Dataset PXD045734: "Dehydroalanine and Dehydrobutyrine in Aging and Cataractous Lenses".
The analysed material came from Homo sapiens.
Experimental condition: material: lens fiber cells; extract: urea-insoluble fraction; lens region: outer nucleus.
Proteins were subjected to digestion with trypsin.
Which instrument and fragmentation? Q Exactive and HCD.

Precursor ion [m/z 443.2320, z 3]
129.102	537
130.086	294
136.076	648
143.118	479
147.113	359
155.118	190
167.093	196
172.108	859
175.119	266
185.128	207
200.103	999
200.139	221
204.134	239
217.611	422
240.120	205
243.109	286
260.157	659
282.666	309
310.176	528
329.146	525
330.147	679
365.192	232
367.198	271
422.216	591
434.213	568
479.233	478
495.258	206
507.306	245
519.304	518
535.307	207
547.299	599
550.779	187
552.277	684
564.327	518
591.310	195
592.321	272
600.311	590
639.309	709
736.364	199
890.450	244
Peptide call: (ac)-SIQVEHPAGGYK - 0.85
Mods: acetylation on the N-terminus
Precursor mass error: +13.1 ppm
Share of listed intensity explained: 20%
Cleavages seen: 6 of 11
Species: Homo sapiens
Neutral mass: 1326.674 Da
Stretches of unproven order: S1-E5, A8-G9
Marked peaks:
ion	m/z
y1-H2O	129.102
y1-NH3	130.086
imm. Y	136.076
y1	147.113
y2	310.176
y7++	365.192
y3	367.198
y5	495.258
b6	736.364